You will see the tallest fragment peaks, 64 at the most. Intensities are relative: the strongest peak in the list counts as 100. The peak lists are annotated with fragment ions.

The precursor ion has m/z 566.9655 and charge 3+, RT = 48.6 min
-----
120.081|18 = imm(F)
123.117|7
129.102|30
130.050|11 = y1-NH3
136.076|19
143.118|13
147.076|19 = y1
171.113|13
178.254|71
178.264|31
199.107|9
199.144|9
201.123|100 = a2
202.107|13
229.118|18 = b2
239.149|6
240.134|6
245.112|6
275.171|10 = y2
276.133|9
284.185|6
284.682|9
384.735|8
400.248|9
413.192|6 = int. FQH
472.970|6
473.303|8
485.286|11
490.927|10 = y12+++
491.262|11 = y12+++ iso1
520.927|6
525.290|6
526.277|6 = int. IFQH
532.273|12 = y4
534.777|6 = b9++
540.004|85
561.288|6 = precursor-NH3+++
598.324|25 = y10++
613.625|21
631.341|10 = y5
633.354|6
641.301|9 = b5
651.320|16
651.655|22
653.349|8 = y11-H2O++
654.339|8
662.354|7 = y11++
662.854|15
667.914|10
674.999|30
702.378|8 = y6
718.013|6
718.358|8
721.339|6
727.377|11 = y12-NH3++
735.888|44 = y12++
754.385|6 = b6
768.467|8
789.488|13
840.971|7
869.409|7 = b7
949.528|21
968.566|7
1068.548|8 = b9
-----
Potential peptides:
1. DIFQHLDKAVEQKQ, probability 99%
Mods: none
Calculated monoisotopic mass: 1697.8737 Da
Precursor error: +0.6 ppm
Bonds covered: 11 of 13
Source protein: Multiple inositol polyphosphate phosphatase 1 (MINPP1, Q9UNW1)
Location: 342-355
Taxon: Homo sapiens
Precursor neutral mass: 1697.875 Da
Order taken from the database: D1-I2, E11-Q12

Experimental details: The sample comes from Homo sapiens. Sample details: material: brain tumor tissue; clinical group: medulloblastoma; extract: HLA class II immunoprecipitation (Tü39 and L243). Enzyme: none (no digestion step). Acquisition: HCD on Orbitrap Fusion Lumos.